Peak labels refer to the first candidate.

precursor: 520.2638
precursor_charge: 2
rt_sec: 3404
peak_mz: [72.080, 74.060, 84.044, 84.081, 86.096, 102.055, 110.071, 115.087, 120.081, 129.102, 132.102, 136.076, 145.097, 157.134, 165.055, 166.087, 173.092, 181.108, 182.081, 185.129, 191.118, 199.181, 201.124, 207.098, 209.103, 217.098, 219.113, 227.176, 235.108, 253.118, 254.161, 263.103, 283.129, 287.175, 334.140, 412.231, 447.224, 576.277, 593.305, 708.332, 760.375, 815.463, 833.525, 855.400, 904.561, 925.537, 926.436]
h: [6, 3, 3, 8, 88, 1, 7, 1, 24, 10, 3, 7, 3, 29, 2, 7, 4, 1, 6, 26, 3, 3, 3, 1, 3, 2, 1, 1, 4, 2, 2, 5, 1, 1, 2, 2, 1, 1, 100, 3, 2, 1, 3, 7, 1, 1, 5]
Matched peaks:
593.305 y5
86.096 Imm-L/I
157.134 a2
185.129 b2
120.081 Imm-F
136.076 Imm-Y
855.400 y7
182.081 y1
263.103 internal FD
926.436 y8
235.108 y2-H2O
191.118 internal AF-CO
708.332 y6
412.231 internal PRSA
334.140 internal AFD
253.118 y2
254.161 internal PR
219.113 internal AF
576.277 y5-NH3
447.224 b4
Match: IAFDPRSAY
P(correct): 0.99
Formula: C48H70N12O14; Mass error: -0.4 ppm; Bond coverage: 6 of 8; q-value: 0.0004; Protein match: Serine/threonine-protein kinase PDIK1L (PDIK1L, Q8N165); Position in protein: 105-113; Observed mass: 1038.513 Da; Stretches of unproven order: P5-S7

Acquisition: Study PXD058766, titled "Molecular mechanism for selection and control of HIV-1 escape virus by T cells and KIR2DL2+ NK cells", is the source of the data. The study covers Homo sapiens and Human immunodeficiency virus 1. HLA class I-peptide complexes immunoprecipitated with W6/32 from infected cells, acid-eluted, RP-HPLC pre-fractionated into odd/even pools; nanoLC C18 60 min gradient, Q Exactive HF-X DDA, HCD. Sample conditions: strain: CD4.221-C*12:02; material: B lymphoblastoid cells; treatment: HIV-1 NL4-3 PolV472A infection; genotype: virus Pol V472A mutant; time: 3 days post infection; extract: HLA class I peptides (W6/32 immunoprecipitation); fraction: even fraction pool. The peptides were not produced by a protease digestion step.